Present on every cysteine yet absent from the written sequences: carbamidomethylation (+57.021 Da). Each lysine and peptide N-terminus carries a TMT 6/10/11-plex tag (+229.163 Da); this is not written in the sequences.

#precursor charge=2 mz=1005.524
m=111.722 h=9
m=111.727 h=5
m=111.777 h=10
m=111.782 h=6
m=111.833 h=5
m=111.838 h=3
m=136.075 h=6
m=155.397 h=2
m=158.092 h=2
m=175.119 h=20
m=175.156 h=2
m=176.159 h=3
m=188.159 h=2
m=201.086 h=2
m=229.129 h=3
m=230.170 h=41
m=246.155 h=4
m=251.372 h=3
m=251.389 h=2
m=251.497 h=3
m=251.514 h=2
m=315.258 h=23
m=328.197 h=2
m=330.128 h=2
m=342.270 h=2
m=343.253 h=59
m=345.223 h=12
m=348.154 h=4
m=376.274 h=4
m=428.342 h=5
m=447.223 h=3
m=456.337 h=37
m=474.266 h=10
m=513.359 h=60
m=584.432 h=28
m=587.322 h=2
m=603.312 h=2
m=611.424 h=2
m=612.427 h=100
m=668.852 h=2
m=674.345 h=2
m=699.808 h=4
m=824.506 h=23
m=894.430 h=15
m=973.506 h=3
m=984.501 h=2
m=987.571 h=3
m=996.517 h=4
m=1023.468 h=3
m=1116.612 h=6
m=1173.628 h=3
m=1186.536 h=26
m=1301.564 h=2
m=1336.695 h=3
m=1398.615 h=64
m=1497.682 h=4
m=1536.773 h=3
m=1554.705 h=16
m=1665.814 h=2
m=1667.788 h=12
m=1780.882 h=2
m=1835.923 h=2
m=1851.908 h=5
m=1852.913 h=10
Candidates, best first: {"LLGVPDYEGYAEEVAR": "99%"}
Formula: C88[13C]4H141N20[15N]O29 | Calculated mass: 2009.0309 Da | Matched intensity: 86% | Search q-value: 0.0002 | Stretches of unproven order: none
Interpreted peaks:
m/z 136.075: Imm-Y
m/z 158.092: y1-NH3
m/z 175.119: y1
m/z 201.086: int(AE)
m/z 229.129: y2-NH3
m/z 230.170: tag ion
m/z 246.155: y2
m/z 315.258: a1
m/z 328.197: y3-NH3
m/z 330.128: int(AEE)
m/z 343.253: b1
m/z 345.223: y3
m/z 428.342: a2
m/z 456.337: b2
m/z 474.266: y4
m/z 513.359: b3
m/z 584.432: a4
m/z 603.312: y5
m/z 612.427: b4
m/z 674.345: y6
m/z 699.808: y12 2+
m/z 824.506: b6
m/z 894.430: y8
m/z 987.571: b7
m/z 996.517: parent-H2O 2+
m/z 1023.468: y9
m/z 1116.612: b8
m/z 1173.628: b9
m/z 1186.536: y10
m/z 1301.564: y11
m/z 1336.695: b10
m/z 1398.615: y12
m/z 1497.682: y13
m/z 1536.773: b12
m/z 1554.705: y14
m/z 1665.814: b13
m/z 1667.788: y15
m/z 1835.923: b15

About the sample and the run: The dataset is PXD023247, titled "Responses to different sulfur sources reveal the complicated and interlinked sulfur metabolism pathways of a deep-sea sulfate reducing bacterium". The sample derives from Oceanidesulfovibrio marinus. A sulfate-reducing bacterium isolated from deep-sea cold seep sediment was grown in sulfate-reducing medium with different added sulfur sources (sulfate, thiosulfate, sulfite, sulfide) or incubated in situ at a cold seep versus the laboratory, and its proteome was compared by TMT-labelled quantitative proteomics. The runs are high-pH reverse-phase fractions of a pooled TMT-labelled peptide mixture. Sample details: run type: fraction series; strain: CS1; material: cells. Digestion enzyme: trypsin. Mass spectrometer Q Exactive Plus, fragmentation HCD.